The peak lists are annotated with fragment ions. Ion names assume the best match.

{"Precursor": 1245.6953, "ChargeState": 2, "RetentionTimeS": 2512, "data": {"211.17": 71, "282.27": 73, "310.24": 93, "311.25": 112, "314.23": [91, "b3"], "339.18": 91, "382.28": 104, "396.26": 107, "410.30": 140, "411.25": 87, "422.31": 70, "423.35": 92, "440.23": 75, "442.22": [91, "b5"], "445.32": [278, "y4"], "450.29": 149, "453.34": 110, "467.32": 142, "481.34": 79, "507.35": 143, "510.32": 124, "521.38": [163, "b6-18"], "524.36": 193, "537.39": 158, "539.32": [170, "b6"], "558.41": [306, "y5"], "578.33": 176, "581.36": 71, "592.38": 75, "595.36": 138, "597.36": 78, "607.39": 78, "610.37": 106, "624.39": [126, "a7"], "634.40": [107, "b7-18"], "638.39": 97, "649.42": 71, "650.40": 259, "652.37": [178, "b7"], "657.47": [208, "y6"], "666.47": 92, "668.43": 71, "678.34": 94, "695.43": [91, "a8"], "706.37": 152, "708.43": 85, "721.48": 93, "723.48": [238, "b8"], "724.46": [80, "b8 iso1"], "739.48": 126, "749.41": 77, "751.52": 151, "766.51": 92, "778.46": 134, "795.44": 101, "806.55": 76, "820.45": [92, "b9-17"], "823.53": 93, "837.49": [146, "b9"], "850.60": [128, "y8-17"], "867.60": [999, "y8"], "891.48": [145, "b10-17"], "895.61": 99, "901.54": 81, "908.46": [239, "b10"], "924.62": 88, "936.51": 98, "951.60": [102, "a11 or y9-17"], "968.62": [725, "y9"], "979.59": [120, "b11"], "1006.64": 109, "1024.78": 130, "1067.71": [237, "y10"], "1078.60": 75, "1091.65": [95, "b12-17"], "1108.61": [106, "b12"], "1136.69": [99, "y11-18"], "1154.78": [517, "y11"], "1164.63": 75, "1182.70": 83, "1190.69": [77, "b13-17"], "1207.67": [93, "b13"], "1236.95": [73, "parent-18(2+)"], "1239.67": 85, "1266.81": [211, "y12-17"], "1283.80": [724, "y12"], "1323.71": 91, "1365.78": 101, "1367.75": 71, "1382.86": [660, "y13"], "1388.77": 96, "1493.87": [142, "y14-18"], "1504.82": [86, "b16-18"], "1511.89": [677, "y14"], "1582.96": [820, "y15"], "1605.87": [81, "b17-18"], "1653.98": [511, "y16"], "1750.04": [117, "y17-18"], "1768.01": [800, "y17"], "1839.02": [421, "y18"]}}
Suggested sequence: ALEAGPLANAAEVESVTPLVINIAK
Estimated probability: 0.99
Could also be: nothing close
Chemical formula: C111H188N28O36
Monoisotopic mass: 2489.3741 Da
Explained intensity: 65%
Bond coverage: 17 of 24
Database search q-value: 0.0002
Observed mass: 2489.376 Da
Order not shown by the fragments: A1-E3, A4-G5, P18-L19, N22-K25

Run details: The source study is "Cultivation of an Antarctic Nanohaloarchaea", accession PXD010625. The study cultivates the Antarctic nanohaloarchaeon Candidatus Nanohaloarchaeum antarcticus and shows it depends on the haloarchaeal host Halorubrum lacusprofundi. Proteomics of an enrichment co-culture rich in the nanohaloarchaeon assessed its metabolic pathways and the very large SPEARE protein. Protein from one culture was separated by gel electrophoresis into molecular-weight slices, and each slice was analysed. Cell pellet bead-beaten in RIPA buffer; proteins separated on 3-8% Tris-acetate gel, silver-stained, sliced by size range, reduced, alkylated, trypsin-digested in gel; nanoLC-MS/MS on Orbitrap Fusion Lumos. Sample conditions: run type: fraction series; organism: Candidatus Nanohaloarchaeum antarcticus with Halorubrum lacusprofundi (enrichment co-culture); material: cells (whole cell protein extract); extract: SDS-PAGE gel slice, in-gel trypsin digest; fraction: gel slice below 52 kDa. Protein cleavage by trypsin. Data were collected on Orbitrap Fusion Lumos. Fragment masses are of low resolution, good to about 0.5 m/z.